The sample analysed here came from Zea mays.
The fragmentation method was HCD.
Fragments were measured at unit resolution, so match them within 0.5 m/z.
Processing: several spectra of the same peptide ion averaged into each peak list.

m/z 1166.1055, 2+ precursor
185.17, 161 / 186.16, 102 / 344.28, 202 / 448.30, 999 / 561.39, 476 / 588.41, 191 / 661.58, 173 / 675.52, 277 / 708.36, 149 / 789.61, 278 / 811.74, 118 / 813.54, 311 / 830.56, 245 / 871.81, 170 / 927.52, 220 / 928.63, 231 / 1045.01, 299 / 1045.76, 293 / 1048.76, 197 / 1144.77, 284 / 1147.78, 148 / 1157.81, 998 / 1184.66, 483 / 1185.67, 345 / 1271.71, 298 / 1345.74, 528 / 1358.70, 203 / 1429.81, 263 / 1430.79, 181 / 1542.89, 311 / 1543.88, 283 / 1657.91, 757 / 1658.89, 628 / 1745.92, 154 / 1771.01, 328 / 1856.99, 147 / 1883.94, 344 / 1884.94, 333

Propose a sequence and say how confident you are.
1. LETSRPENSGLSSALDLLTEAK (99%)

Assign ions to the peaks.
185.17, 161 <?> / 186.16, 102 <?> / 344.28, 202 <b(3)> / 448.30, 999 <y(4)> / 561.39, 476 <y(5)> / 588.41, 191 <?> / 661.58, 173 <?> / 675.52, 277 <?> / 708.36, 149 <?> / 789.61, 278 <y(7)> / 811.74, 118 <?> / 813.54, 311 <b(7)> / 830.56, 245 <?> / 871.81, 170 <?> / 927.52, 220 <b(8)> / 928.63, 231 <?> / 1045.01, 299 <y(20) 2+> / 1045.76, 293 <?> / 1048.76, 197 <b(20)-H2O 2+> / 1144.77, 284 <?> / 1147.78, 148 <y(11)> / 1157.81, 998 <?> / 1184.66, 483 <b(11)> / 1185.67, 345 <b(11) iso1> / 1271.71, 298 <b(12)> / 1345.74, 528 <?> / 1358.70, 203 <b(13)> / 1429.81, 263 <b(14)> / 1430.79, 181 <b(14) iso1> / 1542.89, 311 <b(15)> / 1543.88, 283 <b(15) iso1> / 1657.91, 757 <b(16)> / 1658.89, 628 <b(16) iso1> / 1745.92, 154 <?> / 1771.01, 328 <b(17)> / 1856.99, 147 <?> / 1883.94, 344 <b(18)> / 1884.94, 333 <b(18) iso1>

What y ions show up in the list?
y4, y5, y7, y11 and y20.

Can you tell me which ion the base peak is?
The ion at m/z 448.30 is y(4), corresponding to the last 4 residues (TEAK), charge 1+.

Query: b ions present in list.
b3, b7, b8, b11, b12, b13, b14, b15, b16, b17 and b18.